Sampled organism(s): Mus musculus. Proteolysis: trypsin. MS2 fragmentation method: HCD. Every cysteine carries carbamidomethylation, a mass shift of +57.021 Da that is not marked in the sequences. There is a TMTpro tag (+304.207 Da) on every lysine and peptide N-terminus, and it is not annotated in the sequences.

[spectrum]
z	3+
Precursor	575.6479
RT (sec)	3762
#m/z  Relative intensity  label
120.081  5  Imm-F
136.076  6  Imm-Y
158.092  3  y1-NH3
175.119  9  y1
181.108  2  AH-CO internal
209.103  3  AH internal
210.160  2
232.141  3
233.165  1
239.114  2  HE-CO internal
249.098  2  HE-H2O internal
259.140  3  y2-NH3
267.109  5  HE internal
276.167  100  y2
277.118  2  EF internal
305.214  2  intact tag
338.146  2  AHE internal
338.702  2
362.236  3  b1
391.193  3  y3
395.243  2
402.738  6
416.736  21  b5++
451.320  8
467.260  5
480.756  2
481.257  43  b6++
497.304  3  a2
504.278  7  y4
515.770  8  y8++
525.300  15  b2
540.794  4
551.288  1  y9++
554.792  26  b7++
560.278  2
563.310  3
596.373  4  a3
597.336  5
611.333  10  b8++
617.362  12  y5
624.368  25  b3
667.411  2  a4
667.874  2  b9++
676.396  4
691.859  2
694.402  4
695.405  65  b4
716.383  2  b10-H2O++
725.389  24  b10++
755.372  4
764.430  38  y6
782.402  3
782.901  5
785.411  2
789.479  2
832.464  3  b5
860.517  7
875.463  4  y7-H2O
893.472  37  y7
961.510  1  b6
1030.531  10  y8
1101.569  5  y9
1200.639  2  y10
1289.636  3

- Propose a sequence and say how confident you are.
  GYVAHEFILDTR (confidence 0.99)